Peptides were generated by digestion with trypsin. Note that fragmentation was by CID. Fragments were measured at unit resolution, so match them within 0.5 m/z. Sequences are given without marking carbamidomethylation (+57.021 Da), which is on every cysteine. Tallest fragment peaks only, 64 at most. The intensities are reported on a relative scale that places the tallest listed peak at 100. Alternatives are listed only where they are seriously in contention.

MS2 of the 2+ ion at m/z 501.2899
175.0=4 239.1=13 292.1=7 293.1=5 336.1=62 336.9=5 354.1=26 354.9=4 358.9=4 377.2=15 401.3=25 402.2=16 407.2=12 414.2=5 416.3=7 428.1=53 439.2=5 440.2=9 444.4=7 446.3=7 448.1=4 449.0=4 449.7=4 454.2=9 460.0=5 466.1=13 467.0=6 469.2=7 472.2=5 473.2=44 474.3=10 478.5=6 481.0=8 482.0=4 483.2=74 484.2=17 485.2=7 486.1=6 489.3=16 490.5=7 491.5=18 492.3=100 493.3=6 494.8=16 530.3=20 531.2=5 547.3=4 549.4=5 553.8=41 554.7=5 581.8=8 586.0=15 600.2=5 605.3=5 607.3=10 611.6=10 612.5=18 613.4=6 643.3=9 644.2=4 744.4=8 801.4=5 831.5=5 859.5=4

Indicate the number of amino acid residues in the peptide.
A total of 10 residues.

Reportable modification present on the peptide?
No, nothing to report.

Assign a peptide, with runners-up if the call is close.
LGSTIQGGLR
Estimated confidence: 99%
Other candidates: none

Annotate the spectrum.
y1 = 175.0 | y5 = 530.3 | y6 = 643.3 | y7 = 744.4 | y8 = 831.5 | b5 = 472.2 | b6 = 600.2 | b5-18 = 454.2 | parent-18^2+ = 492.3 | y5 isotope = 531.2 | y6 isotope = 644.2